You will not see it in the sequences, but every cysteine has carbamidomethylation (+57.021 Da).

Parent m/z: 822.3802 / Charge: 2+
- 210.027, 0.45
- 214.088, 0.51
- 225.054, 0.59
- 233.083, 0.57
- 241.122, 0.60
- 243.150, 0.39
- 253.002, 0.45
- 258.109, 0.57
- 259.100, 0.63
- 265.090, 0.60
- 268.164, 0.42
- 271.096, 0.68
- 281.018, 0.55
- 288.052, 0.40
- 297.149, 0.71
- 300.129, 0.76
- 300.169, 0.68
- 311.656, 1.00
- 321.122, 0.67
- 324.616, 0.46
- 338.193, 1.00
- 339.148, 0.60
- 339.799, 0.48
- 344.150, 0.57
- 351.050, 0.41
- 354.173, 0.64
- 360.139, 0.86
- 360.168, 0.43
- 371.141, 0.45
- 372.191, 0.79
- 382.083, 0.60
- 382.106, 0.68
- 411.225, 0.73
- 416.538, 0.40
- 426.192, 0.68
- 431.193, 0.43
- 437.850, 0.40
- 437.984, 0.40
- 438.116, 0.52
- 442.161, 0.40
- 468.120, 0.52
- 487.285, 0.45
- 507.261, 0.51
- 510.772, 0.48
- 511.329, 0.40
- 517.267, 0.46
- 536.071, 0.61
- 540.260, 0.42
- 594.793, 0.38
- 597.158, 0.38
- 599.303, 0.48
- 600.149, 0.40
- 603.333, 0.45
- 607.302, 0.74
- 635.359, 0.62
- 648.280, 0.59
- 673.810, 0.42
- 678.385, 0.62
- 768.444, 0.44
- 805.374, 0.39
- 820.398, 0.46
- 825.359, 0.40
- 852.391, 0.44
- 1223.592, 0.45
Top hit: [Acetyl]-MWSSLFGWTSSNAK, 55% or anything else, 45%
Observed mass: 1642.746 Da
Fragment annotation: 360.139 (b2), 607.302 (y6), 599.303 (y11^2)

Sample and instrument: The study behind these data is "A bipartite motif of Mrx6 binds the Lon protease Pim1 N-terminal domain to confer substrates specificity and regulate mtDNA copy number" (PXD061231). Biological source: Saccharomyces cerevisiae. Recorded for this sample: material: mitochondria. Proteins were cut into peptides with trypsin. The spectra were recorded on impact II. The software merged each recognised isotope cluster into one peak at charge 1.